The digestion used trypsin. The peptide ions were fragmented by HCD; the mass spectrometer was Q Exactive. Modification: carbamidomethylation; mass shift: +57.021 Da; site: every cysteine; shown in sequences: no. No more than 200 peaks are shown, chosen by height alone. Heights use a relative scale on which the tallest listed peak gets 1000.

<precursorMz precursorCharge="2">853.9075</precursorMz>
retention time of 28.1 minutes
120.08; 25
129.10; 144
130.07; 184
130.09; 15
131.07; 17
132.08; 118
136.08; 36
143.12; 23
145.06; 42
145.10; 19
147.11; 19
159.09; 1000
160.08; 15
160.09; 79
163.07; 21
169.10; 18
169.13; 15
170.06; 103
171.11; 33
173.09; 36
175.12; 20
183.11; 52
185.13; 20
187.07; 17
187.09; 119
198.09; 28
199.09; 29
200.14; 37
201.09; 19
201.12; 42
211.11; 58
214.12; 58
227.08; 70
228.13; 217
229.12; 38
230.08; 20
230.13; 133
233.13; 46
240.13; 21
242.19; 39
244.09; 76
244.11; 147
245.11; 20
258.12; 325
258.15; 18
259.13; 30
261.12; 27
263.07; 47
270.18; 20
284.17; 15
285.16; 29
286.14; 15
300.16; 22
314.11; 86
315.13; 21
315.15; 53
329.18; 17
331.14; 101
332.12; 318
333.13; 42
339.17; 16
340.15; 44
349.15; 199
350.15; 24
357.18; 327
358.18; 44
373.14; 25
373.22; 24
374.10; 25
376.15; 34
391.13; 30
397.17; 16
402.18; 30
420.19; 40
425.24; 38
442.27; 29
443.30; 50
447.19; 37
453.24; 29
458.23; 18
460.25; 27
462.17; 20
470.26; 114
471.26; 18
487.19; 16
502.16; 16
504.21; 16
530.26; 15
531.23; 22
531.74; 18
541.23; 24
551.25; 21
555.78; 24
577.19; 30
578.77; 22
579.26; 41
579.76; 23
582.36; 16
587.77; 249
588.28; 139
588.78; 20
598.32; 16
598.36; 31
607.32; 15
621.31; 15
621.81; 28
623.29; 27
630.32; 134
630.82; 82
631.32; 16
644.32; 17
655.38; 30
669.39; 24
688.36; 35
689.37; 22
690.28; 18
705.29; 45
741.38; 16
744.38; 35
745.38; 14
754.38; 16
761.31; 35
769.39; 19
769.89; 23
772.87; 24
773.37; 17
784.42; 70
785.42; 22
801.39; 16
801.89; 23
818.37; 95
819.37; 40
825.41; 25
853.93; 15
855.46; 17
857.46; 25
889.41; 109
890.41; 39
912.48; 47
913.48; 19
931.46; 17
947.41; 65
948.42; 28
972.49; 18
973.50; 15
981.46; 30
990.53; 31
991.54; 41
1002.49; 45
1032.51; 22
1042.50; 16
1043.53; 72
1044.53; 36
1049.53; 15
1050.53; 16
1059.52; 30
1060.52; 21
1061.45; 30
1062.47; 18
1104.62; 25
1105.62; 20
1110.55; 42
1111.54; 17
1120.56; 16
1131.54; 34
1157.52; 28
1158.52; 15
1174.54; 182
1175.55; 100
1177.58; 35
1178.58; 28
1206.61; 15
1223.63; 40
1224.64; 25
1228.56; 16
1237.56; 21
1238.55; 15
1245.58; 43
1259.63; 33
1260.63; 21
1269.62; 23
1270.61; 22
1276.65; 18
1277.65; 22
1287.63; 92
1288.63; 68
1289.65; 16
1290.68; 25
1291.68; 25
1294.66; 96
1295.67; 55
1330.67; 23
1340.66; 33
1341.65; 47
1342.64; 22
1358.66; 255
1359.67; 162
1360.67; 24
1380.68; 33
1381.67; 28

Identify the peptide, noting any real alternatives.
#1 INELKGEQM(ox)DIAWGS - high

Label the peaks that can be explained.
159.09 [Imm-W] | 357.18 [b(3)] | 258.12 [AW internal] | 1358.66 [b(12)] | 587.77 [b(10) 2+] | 228.13 [b(2)] | 349.15 [y(3)] | 1174.54 [b(10)] | 1359.67 [b(12) iso1] | 244.11 [WG internal] | 588.28 [b(10) 2+ iso1] | 230.13 [AW-CO internal] | 470.26 [b(4)] | 331.14 [y(3)-H2O] | 1175.55 [b(10) iso1] | 1294.66 [b(12)-CH4SO] | 1287.63 [b(11)] | 160.09 [Imm-W iso1] | 244.09 [NE internal] | 784.42 [b(7)] | 1288.63 [b(11) iso1] | 211.11 [b(2)-NH3] | 1295.67 [b(12)-CH4SO iso1] | 315.15 [AWG internal] | 912.48 [b(8)] | 1341.65 [b(12)-NH3] | 263.07 [M(ox)D internal] | 340.15 [b(3)-NH3] | 358.18 [b(3) iso1] | 201.12 [DI-CO internal] | 145.06 [y(2)-H2O] | 1110.55 [b(10)-CH4SO] | 579.26 [b(10)-NH3 2+] | 420.19 [y(4)] | 1223.63 [b(11)-CH4SO] | 242.19 [LK internal] | 229.12 [DI internal] | 447.19 [M(ox)DIA internal] | 200.14 [a(2)] | 376.15 [M(ox)DI internal] | 1340.66 [b(12)-H2O] | 1259.63 [a(11)] | 598.36 [b(5)] | 259.13 [AW internal iso1] | 655.38 [b(6)] | 1059.52 [b(9)] | 391.13 [QM(ox)D internal] | 402.18 [y(4)-H2O] | 453.24 [b(4)-NH3] | 442.27 [a(4)] | 1157.52 [b(10)-NH3] | 1224.64 [b(11)-CH4SO iso1] | 772.87 [b(13) 2+] | 350.15 [y(3) iso1] | 1360.67 [b(12) iso2] | 1269.62 [b(11)-H2O] | 579.76 [b(10)-NH3 2+ iso1] | 1330.67 [a(12)] | 801.89 [b(14) 2+ iso1] | 785.42 [b(7) iso1] | 1270.61 [b(11)-NH3] | 300.16 [DIA internal] | 1342.64 [b(12)-NH3 iso1] | 578.77 [b(10)-H2O 2+] | 1237.56 [y(11)] | 1060.52 [b(9) iso1] | 1260.63 [a(11) iso1] | 315.13 [GEQ internal] | 163.07 [y(2)] | 588.78 [b(10) 2+ iso2] | 245.11 [WG internal iso1] | 462.17 [GEQM(ox) internal] | 185.13 [IA internal] | 913.48 [b(8) iso1] | 471.26 [b(4) iso1] | 329.18 [a(3)] | 773.37 [b(13) 2+ iso1] | 1111.54 [b(10)-CH4SO iso1] | 187.07 [GE internal] | 644.32 [b(11) 2+] | 339.17 [b(3)-H2O] | 504.21 [QM(ox)DI internal] | 1042.50 [b(9)-NH3] | 801.39 [b(14) 2+] | 530.26 [b(9) 2+] | 1158.52 [b(10)-NH3 iso1] | 1238.55 [y(11) iso1]

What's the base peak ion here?
The peak at m/z 159.09 is assigned to Imm-W, which represents the immonium ion of tryptophan.